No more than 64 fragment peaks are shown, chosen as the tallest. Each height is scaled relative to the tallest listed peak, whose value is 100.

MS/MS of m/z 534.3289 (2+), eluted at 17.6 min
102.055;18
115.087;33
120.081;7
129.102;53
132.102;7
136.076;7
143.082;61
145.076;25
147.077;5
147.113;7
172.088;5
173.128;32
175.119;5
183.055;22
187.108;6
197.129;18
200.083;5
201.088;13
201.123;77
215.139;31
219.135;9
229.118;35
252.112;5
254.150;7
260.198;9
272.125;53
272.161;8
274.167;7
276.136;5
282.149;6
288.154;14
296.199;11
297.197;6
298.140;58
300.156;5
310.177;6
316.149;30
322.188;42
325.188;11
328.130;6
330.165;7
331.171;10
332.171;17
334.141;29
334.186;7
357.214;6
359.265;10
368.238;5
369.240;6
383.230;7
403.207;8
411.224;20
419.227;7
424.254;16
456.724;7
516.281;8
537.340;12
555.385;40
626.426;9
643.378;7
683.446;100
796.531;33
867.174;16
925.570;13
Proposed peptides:
  AAEIGAPVVIK - very strong
Elemental formula: C49H86N12O14 | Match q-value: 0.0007 | Observed mass: 1066.643 Da | Peptide ends: one end was not made by the enzyme
Annotated peaks: 683.446 y7+, 143.082 b2+, 129.102 y1-H2O+, 272.125 b3+, 555.385 y5+, 115.087 a2+, 796.531 y8+, 102.055 imm(E), 925.570 y9+, 296.199 PVV internal, 325.188 GAPV internal, 359.265 y3+, 260.198 y2+, 626.426 y6+, 147.113 y1+, 300.156 EIG internal

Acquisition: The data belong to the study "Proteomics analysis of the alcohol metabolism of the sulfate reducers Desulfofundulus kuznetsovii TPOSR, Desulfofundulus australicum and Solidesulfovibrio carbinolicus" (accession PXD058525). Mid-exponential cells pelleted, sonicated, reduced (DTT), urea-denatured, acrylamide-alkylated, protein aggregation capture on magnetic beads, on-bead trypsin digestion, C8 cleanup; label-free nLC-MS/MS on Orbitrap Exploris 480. Sample conditions: organism: Desulfofundulus kuznetsovii; strain: TPOSR; material: cells; genotype: wild type; treatment: electron donor: butanol; dose: 5 mM; medium: sulfate basal medium with cobalt and vitamin B12; time: mid-exponential phase; setting: 55 °C. Cleavage enzyme: trypsin. How were the spectra acquired? On Orbitrap Exploris 480, using HCD.